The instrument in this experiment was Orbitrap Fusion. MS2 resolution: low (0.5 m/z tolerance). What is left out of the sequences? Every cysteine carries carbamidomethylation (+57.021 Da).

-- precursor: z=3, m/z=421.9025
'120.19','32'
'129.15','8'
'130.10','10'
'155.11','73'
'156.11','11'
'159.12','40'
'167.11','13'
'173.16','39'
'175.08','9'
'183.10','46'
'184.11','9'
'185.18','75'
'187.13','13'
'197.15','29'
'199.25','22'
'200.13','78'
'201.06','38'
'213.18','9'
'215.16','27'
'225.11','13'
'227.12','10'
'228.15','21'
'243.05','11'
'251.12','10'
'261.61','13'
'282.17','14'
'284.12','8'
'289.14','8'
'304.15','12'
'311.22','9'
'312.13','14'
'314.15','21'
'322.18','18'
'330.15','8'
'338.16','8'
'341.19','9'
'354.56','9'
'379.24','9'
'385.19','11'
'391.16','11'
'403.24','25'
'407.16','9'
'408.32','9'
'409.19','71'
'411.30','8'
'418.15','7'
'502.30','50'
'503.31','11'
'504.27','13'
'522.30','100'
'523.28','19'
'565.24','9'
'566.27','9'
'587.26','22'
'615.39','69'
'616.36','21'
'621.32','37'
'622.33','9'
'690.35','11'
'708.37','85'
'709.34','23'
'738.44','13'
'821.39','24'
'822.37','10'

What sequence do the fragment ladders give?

Precursor: m/z 421.9025; charge: 3+; neutral mass: 1262.686 Da.

The y series goes from the C-terminus, and its starting value is water plus a proton (19.018):
y 185.18: +166.16 = a gap (residues unknown)
y 322.18: +137.00 = H
y 409.19: +87.01 = S
y 522.30: +113.11 = L/I
y 621.32: +99.02 = V
y 708.37: +87.05 = S
y 821.39: +113.02 = L/I
Gap between the last y ion and the whole peptide (MH+): 442.30 = a gap (residues unknown)

These steps get as far as (442.30 Da)LSVLSH(166.16 Da), leaving the gaps open. Leu and Ile weigh the same, so both are written L.

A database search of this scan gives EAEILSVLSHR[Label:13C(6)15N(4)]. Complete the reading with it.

442.30 = EAEI (calculated 442.206)
166.16 = R[Label:13C(6)15N(4)] (calculated 166.109)
Total: 1262.686 Da calculated, 1262.686 Da from the precursor.

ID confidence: 99%
Peaks accounted for: 522.30 y4 | 708.37 y6 | 185.18 y1 | 409.19 y3 | 183.10 b2-H2O | 173.16 a2 | 621.32 y5 | 821.39 y7 | 709.34 y6 isotope | 523.28 y4 isotope | 322.18 y2 | 261.61 y4^2+ | 167.11 y1-H2O | 504.27 y4-H2O | 304.15 y2-H2O | 391.16 y3-H2O | 822.37 y7 isotope | 622.33 y5 isotope | 311.22 y5^2+ | 330.15 b3 | 411.30 y7^2+